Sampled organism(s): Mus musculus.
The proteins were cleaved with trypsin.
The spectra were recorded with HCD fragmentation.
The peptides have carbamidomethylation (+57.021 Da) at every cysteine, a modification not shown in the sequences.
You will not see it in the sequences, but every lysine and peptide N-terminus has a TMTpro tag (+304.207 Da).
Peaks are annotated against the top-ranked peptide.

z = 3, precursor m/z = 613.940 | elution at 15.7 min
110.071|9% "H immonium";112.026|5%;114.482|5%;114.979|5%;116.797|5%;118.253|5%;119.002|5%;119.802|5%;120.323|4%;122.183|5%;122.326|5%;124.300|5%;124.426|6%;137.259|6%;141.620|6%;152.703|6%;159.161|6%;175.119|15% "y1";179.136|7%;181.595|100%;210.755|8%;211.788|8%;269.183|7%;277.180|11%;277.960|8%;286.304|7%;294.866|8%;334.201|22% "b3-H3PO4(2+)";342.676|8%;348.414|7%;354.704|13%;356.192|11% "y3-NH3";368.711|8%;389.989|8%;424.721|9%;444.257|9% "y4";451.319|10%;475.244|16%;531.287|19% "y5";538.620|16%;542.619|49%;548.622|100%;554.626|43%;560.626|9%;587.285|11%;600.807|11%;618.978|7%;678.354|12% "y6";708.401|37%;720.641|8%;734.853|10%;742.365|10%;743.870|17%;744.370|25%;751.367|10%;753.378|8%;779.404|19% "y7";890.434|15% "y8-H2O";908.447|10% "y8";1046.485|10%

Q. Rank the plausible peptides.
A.
* RHS(+79.97)S(+79.97)ETFSAPTR | 99%

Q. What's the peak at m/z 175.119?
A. The peak at m/z 175.119 comes from y1, that is, the last residue (R), charge 1+.

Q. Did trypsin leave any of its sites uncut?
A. Missed after R1; count 1.